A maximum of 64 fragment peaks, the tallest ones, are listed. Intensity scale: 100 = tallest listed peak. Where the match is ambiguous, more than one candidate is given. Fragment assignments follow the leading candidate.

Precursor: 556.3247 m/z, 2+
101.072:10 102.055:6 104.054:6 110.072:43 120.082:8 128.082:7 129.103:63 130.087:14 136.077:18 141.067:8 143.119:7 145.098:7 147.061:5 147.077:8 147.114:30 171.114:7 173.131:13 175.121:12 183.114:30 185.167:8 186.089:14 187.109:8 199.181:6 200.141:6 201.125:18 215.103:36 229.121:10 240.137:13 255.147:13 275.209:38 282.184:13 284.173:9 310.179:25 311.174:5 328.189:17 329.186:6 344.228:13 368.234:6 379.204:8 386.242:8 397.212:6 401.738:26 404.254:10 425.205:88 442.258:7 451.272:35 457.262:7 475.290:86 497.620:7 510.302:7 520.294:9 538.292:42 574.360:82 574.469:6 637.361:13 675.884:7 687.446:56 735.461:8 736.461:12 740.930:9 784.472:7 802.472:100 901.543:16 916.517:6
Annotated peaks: 147.114: y(1)+ +K, 275.209: y(2)+ +K, 404.254: y(3)+ +E, 475.290: y(4)+ +A, 574.360: y(5)+ +V, 687.446: y(6)+ +L, 344.228: y(6)++, 802.472: y(7)+ +D, 401.738: y(7)++, 901.543: y(8)+ +V, 451.272: y(8)++, 310.179: b(3)+ +(pyro)-QVV, 425.205: b(4)+ +D, 538.292: b(5)+ +L, 637.361: b(6)+ +V, 129.103: y(1)-H2O+, 130.087: y(1)-NH3+, 386.242: y(3)-H2O+, 784.472: y(7)-H2O+, 183.114: a(2)+, 282.184: a(3)+, 397.212: a(4)+, 143.119: int(VA-CO), 171.114: int(VA), 187.109: int(VD-CO), 201.125: int(DL-CO), 215.103: int(VD), 229.121: int(DL), 311.174: int(AEK-H2O), 328.189: int(VDL), 329.186: int(AEK), 101.072: imm(Q), 102.055: imm(E)
What it could be:
* (pyro)-QVVDLVAEKK (confidence 0.99)
Modified residues: cyclisation to pyroglutamate on the N-terminus; Elemental formula: C50H86N12O16; Mass error: +5.7 ppm; Protein match: Ribosomal silencing factor RsfS (rsfS, A0A8S0WKI3); Protein positions: 12-21; Order taken from the database: Q1-V2

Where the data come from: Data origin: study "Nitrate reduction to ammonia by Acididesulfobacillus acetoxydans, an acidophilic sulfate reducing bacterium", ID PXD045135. This one is from Acididesulfobacillus acetoxydans. Sample conditions: strain: DSM 29876; material: cells; medium: anoxic basal medium with glycerol and yeast extract; time: mid-exponential phase; treatment: nitrate as electron acceptor (20 mM nitrate). The digesting enzyme was trypsin. These are HCD spectra acquired on Orbitrap Exploris 480.